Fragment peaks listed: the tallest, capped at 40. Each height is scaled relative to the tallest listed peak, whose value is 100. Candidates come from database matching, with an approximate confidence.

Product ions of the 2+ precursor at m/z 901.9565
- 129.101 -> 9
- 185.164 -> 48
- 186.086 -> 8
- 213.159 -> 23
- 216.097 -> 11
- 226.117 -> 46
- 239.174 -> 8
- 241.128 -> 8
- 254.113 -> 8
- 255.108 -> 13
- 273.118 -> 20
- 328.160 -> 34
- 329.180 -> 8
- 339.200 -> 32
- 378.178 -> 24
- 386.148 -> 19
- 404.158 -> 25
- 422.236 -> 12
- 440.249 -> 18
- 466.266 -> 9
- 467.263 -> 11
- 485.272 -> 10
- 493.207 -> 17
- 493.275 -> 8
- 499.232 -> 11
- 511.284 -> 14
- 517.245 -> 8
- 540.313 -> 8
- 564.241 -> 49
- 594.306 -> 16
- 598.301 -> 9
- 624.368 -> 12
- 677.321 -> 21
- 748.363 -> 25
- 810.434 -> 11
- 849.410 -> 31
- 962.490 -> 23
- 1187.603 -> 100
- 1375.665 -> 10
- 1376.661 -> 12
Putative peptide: IVSGAGMPQLTAIADC(+57.02)AK [99%]
Formula: C76H131N21O25S2
Mass error: -4.5 ppm
Intensity explained: 76%
Cleavages seen: 11 of 17
From protein: Inosine-5'-monophosphate dehydrogenase (guaB, A0A0K2G9X3)
Protein positions: 308-325
Species: Nitrospira moscoviensis
Measured neutral mass: 1801.898 Da
Identified fragments:
129.101,y1-18
185.164,a2
186.086,GAG internal
213.159,b2
216.097,SGA internal
226.117,PQ internal
273.118,SGAG internal
339.200,b4-18
378.178,y3
440.249,PQLT internal
467.263,b6-18
485.272,b6
493.207,y4
511.284,PQLTA internal
564.241,y5
594.306,y11^2
598.301,b7-18
624.368,PQLTAI internal
677.321,y6
748.363,y7
849.410,y8
962.490,y9
1187.603,y11
1375.665,y13
1376.661,y13 isotope

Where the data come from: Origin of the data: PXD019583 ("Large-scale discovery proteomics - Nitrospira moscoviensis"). This sample is of Nitrospira moscoviensis origin. Recorded for this sample: run type: fraction series; strain: M-1; genome: NZ_CP011801.1; material: cells; medium: NOB mineral salts medium with nitrite; setting: membrane bioreactor, steady state; extract: soluble protein fraction, high pH reversed-phase fractionated; fraction: high pH fraction 6. Digest: trypsin. The data come from Q Exactive.